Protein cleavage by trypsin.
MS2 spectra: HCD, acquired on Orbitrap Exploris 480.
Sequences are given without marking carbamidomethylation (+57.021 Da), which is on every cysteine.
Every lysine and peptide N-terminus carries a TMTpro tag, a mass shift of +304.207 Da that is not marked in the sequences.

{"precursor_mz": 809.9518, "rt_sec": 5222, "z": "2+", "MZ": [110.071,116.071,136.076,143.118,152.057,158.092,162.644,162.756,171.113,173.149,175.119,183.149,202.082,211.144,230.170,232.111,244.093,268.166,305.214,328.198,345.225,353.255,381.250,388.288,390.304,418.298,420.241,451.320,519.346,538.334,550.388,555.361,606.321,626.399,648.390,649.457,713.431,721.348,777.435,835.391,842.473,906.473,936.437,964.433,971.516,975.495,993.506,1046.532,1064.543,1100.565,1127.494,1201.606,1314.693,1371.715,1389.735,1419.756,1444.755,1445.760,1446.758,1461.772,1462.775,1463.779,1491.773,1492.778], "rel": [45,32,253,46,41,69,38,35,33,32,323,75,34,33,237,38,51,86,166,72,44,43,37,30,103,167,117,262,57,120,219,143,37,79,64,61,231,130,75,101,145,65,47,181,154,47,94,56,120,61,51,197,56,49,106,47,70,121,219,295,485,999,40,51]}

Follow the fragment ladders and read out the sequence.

Precursor m/z 809.9518, charge 2+, neutral mass 1617.889 Da.

y fragments, read from the C-terminus, starting with one water and one proton (19.018):
y1 175.119: +156.101 = R
y3 345.225: +170.106 = perhaps A + V, or G + L/I (order unknown)
y5 555.361: +210.136 = perhaps L/I + P (order unknown)
y6 626.399: +71.038 = A
y7 713.431: +87.032 = S
y8 842.473: +129.042 = E
y9 971.516: +129.043 = E
y10 1100.565: +129.049 = E
y11 1201.606: +101.041 = T
MH+ exceeds the last y ion by 417.29, corresponding to L/I with the terminal +304.21

With a proton (1.007) as the starting point, the b ladder from the N-terminus reads:
b1 418.298: +417.291 = L/I with the terminal +304.21
b2 519.346: +101.048 = T
b3 648.390: +129.044 = E
b4 777.435: +129.045 = E
b5 906.473: +129.038 = E
b6 993.506: +87.033 = S
b7 1064.543: +71.037 = A

From these steps alone: LTEEESA{210.136}{170.106}R. L is written for L/I.

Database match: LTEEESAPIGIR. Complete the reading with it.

Gap 210.136 -> PI (210.137)
Gap 170.106 -> GI (170.106)
Whole peptide: calculated 1617.890 Da, measured 1617.889.

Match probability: 0.99
Matched peaks: 158.09 is y1-17; 175.12 is y1; 268.17 is int(PIG); 305.21 is whole tag; 328.20 is y3-17; 345.23 is y3; 381.25 is int(PIGI); 390.30 is a1; 418.30 is b1; 519.35 is b2; 538.33 is y5-17; 555.36 is y5; 626.40 is y6; 648.39 is b3; 713.43 is y7; 777.44 is b4; 842.47 is y8; 906.47 is b5; 971.52 is y9; 975.50 is b6-18; 993.51 is b6; 1046.53 is b7-18; 1064.54 is b7; 1100.57 is y10; 1201.61 is y11